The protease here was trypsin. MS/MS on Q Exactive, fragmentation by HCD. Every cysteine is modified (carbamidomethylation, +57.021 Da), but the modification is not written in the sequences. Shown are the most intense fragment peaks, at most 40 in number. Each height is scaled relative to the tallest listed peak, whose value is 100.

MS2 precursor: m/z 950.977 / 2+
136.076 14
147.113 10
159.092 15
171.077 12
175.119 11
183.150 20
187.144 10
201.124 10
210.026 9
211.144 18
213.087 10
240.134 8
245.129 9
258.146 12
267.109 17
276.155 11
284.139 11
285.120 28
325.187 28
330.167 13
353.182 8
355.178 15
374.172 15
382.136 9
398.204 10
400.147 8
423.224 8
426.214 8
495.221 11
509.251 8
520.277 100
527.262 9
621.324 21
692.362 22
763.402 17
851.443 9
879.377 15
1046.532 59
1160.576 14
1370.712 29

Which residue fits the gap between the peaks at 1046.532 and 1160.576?
Gap of 114.044 observed, consistent with residue mass 114.043 for asparagine (N).

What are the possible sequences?
GGSTLDPLNPWAATPFEK (very strong, 99%)

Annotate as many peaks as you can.
y1 147.113, imm. W 159.092, PL-CO internal 183.150, PL internal 211.144, DP internal 213.087, PF internal 245.129, y2-H2O 258.146, y2 276.155, PW internal 284.139, b4-H2O 285.120, PLN internal 325.187, TLD internal 330.167, PWA internal 355.178, PFE internal 374.172, b5-H2O 398.204, y3 423.224, PWAA internal 426.214, y4 520.277, PWAAT internal 527.262, y5 621.324, y6 692.362, y7 763.402, y9 1046.532, y10 1160.576, y12 1370.712

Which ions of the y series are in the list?
y1, y2, y3, y4, y5, y6, y7, y9, y10 and y12.